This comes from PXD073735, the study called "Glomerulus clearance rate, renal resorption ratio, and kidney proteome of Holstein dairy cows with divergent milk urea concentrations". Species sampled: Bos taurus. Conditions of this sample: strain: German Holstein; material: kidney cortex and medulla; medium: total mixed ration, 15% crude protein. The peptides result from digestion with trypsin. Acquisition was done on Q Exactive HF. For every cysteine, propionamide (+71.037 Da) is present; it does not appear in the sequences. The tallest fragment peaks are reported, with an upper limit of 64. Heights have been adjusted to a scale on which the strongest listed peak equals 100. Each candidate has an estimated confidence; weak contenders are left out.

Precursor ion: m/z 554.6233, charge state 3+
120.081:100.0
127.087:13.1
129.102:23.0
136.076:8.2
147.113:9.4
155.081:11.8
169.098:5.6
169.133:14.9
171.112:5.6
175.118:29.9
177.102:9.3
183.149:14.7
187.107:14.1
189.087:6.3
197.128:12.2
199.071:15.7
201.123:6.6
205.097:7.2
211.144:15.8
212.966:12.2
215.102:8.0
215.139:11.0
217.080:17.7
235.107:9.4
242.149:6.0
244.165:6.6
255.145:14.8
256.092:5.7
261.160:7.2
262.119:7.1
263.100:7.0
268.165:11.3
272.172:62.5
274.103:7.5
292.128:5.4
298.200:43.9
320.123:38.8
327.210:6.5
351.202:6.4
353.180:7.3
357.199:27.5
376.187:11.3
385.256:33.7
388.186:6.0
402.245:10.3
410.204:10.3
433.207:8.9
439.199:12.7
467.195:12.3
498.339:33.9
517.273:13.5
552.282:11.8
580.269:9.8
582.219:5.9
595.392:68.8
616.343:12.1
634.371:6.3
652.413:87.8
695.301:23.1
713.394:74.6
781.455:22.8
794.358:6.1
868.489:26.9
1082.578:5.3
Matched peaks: y1 +R (175.118); y2 +P (272.172); y3 +I (385.256); y4 +L (498.339); y5 +P (595.392); y5²⁺ (298.200); y6 +G (652.413); y7 +E (781.455); y8 +S (868.489); y10 +DV (1082.578); b2 +FG (205.097); b3 +D (320.123); b4 +F (467.195); b5 +I (580.269); b6 +D (695.301); y2-NH3 (255.145); a2 (177.102); a3 (292.128); a4 (439.199); a5 (552.282); internal GP-CO (127.087); internal GP (155.081); internal VS-H2O (169.098); internal PL-CO (183.149); internal VS (187.107); internal SE-CO (189.087); internal SE-H2O (199.071); internal PL (211.144); internal DV (215.102); internal SE (217.080); internal DF-CO (235.107); internal SEG-H2O (256.092); internal FI (261.160); internal DF (263.100); internal GPL (268.165); internal SEG (274.103); internal DFI (376.187); internal GDFI (433.207); imm F (120.081)
Putative peptide: FGDFIDVSEGPLIPR
ID confidence: firm, 99%
PTMs: none | Chemical formula: C77H116N18O23 | Calculated mass: 1660.8461 Da | Mass error: +1.2 ppm | Share of listed intensity explained: 73% | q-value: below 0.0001 | Source protein: Large ribosomal subunit protein mL39 (MRPL39, A0A3Q1M488) | Position in protein: 254-268 | Order taken from the database: F1-G2